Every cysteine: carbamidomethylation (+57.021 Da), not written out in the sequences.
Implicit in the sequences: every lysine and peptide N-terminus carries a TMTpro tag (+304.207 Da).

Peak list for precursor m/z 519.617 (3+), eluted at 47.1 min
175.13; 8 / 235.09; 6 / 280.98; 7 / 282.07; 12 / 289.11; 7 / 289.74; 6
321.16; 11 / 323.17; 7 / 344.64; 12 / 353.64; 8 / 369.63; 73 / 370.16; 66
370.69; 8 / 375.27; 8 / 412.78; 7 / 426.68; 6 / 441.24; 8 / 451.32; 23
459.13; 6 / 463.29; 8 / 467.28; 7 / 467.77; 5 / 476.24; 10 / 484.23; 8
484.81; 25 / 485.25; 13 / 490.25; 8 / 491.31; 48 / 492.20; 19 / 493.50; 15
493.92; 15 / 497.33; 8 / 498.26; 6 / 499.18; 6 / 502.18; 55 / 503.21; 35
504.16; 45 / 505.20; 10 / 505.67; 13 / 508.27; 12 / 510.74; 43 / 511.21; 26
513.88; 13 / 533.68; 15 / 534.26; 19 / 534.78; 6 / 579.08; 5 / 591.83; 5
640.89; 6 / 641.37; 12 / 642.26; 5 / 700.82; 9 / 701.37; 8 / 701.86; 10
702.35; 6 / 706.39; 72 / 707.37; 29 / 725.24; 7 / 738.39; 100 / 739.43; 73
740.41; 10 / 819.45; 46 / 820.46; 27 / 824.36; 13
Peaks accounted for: 738.39: y6, 369.63: y6(2+), 706.39: b4, 491.31: b2, 819.45: b5, 504.16: y4, 707.37: b4 isotope, 820.46: b5 isotope, 534.26: y9(2+), 492.20: b2 isotope, 513.88: precursor-H2O(3+), 641.37: y5, 321.16: y5(2+), 505.20: y4 isotope, 490.25: y8(2+), 175.13: y1, 463.29: a2, 375.27: y3, 642.26: y5 isotope
Suggested sequence: ADSQIPHELSR
Match probability: 99%
Modifications: only the fixed ones
Chemical formula: C60[13C]7H110N18[15N]2O22
Matched intensity: 46%
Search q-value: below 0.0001
Source protein: Anthraniloyl-CoA monooxygenase (KY5_6122, A0A291QH52)
Protein's organism: Streptomyces formicae
Precursor neutral mass: 1555.829 Da
Order not shown by the fragments: A1-D2, L9-S10

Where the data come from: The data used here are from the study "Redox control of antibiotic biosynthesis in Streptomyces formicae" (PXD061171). Source species: Streptomyces formicae. The sample: material: whole-cell biomass; medium: SFM agar; time: 5 days growth. Enzyme: trypsin. For these measurements the instrument was Orbitrap Eclipse and fragmentation was done by CID. Expect fragment mass errors of up to 0.5 m/z.